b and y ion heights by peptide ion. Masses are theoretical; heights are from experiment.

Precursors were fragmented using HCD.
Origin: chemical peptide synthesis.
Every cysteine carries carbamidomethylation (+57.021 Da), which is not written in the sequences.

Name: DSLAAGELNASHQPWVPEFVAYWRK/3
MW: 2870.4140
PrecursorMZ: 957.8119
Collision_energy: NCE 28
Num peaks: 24
147.113 27 y1
203.066 160 b2
316.150 347 b3
387.187 367 b4
458.225 143 b5
598.317 570 y9 2+
647.805 68 b13 2+
723.394 162 y5
757.373 77 b8
789.371 92 b15 2+
822.462 67 y6
853.446 83 y13 2+
965.492 82 y15 2+
969.531 165 y7
1058.032 80 y17 2+
1114.574 61 y18 2+
1179.095 65 y19 2+
1195.626 999 y9
1207.606 167 y20 2+
1243.124 251 y21 2+
1278.643 135 y22 2+
1294.602 164 b13
1577.826 237 y12
1676.803 74 b16

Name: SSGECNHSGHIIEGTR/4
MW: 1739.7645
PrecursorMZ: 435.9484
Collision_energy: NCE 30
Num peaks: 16
175.071 239 b2
175.119 109 y1
333.188 159 y3
460.886 221 y12 3+
462.231 542 y4
485.259 118 y9 2+
503.900 123 y13 3+
522.907 999 y14 3+
527.194 70 b10 2+
551.918 614 y15 3+
553.789 137 y10 2+
575.315 612 y5
610.810 145 y11 2+
688.399 228 y6
690.826 234 y12 2+
882.479 46 y8

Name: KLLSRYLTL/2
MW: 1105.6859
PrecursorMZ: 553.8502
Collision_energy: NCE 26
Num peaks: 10
132.102 206 y1
233.150 165 y2
242.186 114 b2
355.270 48 b3
437.779 165 b7 2+
488.303 284 b8 2+
752.430 251 y6
865.514 999 y7
874.551 186 b7
978.598 831 y8